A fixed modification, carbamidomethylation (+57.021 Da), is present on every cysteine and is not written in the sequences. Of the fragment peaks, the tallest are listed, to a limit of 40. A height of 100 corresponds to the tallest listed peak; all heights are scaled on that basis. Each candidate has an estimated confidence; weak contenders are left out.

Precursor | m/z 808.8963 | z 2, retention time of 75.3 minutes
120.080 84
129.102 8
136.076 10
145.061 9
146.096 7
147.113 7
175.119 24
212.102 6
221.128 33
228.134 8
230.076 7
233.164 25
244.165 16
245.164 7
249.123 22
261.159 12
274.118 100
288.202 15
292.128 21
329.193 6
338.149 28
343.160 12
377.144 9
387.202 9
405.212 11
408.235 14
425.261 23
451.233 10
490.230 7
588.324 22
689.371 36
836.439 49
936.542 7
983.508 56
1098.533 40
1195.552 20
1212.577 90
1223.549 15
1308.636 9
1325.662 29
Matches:
* [Carbamyl]-TFINDFFTYHIR (very strong)
Modified residues: carbamylation on the N-terminus | Chemical formula: C77H105N19O20 | Calculated monoisotopic mass: 1615.7783 Da | Backbone bonds with an ion: 11 of 11 | From protein: Protein-arginine deiminase type-4 (PADI4, Q9UM07) | Position in protein: 628-639 | Taxon: Homo sapiens | Precursor neutral mass: 1615.778 Da | Residues the ladder does not order: none
Fragment matches: 175.119: y1, 288.202: y2, 425.261: y3, 588.324: y4, 689.371: y5, 836.439: y6, 983.508: y7, 1098.533: y8, 1212.577: y9, 1325.662: y10, 145.061: b1, 292.128: b2, 405.212: b3, 408.235: y3-NH3, 1195.552: y9-NH3, 1308.636: y10-NH3, 274.118: b2-H2O, 387.202: b3-H2O, 221.128: int. FT-CO, 228.134: int. IN, 230.076: int. ND, 233.164: int. FI-CO, 249.123: int. FT, 261.159: int. FI, 343.160: int. IND, 377.144: int. NDF, 490.230: int. FIND, 120.080: immonium F, 136.076: immonium Y

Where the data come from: This sample is of Homo sapiens origin. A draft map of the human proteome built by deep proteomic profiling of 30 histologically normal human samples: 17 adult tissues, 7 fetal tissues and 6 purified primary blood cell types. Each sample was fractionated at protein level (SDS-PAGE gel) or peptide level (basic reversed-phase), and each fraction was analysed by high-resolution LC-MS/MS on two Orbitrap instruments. Conditions of this sample: clinical group: histologically normal; time: adult; material: monocytes; extract: basic reversed-phase peptide fractionation; method: basic reversed-phase fractionation, LTQ Orbitrap Elite; fraction: 06. Note that fragmentation was by HCD.